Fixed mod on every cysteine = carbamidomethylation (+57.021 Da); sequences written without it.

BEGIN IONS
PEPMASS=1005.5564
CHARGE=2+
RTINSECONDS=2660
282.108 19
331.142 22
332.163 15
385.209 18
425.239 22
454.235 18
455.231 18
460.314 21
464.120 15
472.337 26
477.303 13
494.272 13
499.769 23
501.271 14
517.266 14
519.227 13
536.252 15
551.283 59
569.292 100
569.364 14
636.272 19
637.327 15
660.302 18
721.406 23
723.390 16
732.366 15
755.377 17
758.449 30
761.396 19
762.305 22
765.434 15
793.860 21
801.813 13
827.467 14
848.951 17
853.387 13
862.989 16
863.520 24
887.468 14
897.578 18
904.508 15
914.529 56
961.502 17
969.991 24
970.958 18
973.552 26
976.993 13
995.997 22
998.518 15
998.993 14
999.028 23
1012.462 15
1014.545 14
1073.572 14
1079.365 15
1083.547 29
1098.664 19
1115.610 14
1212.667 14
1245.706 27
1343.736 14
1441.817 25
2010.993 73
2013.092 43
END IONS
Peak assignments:
758.449 y7
914.529 y9 +GV
1098.664 y11 +AI
1245.706 y12 +M[+15.9949]
1441.817 y14 +PV
721.406 y14 2+
862.989 y17 2+ +PSV
569.292 b6
551.283 b6-H2O
973.552 parent-CH4SO 2+
332.163 internal M[+15.9949]AI
Candidates, best first: {"GLDPSVPVM[+15.9949]AIGVGSNLLVR": "highly likely"}
Matched intensity: 29%; Backbone bonds with an ion: 6 of 19; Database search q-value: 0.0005; Source protein: UDP-N-acetylenolpyruvoylglucosamine reductase (murB, B8H085); Position in protein: 50-69; Precursor neutral mass: 2009.098 Da

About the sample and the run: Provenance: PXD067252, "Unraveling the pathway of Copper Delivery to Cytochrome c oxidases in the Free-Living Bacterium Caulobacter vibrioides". Organism of origin: Caulobacter vibrioides NA1000. Conditions of this sample: strain: NA1000; material: whole cells. The digesting enzyme was trypsin. Instrument for these spectra: timsTOF Pro.